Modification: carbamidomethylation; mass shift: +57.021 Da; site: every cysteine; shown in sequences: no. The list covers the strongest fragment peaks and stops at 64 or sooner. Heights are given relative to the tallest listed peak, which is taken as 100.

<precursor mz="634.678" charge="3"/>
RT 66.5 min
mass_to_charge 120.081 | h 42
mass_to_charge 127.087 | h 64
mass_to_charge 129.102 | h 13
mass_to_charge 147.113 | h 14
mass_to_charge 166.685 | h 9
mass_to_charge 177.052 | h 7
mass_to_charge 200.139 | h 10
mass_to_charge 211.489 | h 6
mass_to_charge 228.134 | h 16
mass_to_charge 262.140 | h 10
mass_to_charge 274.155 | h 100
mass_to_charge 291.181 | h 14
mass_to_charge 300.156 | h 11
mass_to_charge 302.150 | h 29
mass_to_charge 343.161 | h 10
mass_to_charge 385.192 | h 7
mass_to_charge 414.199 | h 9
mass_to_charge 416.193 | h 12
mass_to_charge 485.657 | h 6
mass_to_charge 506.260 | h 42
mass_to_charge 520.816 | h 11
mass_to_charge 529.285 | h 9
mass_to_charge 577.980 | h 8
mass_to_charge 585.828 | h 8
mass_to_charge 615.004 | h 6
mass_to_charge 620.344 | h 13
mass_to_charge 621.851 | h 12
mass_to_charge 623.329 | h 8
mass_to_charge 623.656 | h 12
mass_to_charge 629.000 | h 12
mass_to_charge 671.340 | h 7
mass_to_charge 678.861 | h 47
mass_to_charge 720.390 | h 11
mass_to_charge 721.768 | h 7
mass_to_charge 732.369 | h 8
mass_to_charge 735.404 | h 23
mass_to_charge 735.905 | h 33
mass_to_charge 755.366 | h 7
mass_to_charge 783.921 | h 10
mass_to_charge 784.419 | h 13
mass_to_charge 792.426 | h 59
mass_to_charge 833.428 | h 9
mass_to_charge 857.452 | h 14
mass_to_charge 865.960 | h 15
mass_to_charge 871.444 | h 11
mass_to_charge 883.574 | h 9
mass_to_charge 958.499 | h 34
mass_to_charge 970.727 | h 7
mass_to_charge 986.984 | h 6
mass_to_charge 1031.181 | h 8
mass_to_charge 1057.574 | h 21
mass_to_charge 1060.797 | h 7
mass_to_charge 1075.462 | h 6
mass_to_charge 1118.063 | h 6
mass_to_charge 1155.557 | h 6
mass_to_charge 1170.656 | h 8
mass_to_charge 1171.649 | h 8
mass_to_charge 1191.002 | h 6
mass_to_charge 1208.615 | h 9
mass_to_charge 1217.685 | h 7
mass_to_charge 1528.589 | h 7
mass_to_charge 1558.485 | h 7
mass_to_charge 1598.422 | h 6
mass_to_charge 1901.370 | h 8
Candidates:
  [+43.0058]-KFNLDALVTHTLPFDK: high
  K[+43.0058]FNLDALVTHTLPFDK: very low
Localization is not certain.
Theoretical neutral mass: 1901.0047 Da
Backbone bonds with an ion: 12 of 15
From protein: All-trans-retinol dehydrogenase [NAD(+)] ADH4 (ADH4, P08319)
Organism: Homo sapiens
Observed mass: 1901.012 Da
Order not fixed by the main ion series: D5-A6, T11-L12, P13-F14
Ions assigned, taking the likeliest candidate:
| m/z | ion |
|---|---|
| 120.08 | imm. F |
| 129.10 | y1-H2O |
| 147.11 | y1 |
| 200.14 | int NL-CO |
| 228.13 | int NL |
| 262.14 | y2 |
| 291.18 | a2 |
| 300.16 | int LDA |
| 302.15 | b2-NH3 |
| 343.16 | int NLD |
| 414.20 | int NLDA |
| 416.19 | b3-NH3 |
| 506.26 | y4 |
| 529.29 | y9^2+ |
| 585.83 | y10^2+ |
| 629.00 | prec-NH3^3+ |
| 678.86 | y12^2+ |
| 720.39 | y6 |
| 732.37 | b6 |
| 735.40 | y13^2+ |
| 735.91 | y13^2+ isotope |
| 792.43 | y14^2+ |
| 857.45 | y7 |
| 865.96 | y15^2+ |
| 958.50 | y8 |
| 1057.57 | y9 |
| 1170.66 | y10 |
| 1171.65 | y10 isotope |

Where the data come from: Organism(s): Homo sapiens. Sample details: clinical group: histologically normal; time: adult; material: liver; extract: SDS-PAGE gel protein fractionation; method: gel fractionation, LTQ Orbitrap Velos; fraction: 09. The digest was prepared with trypsin. Precursors were fragmented using HCD.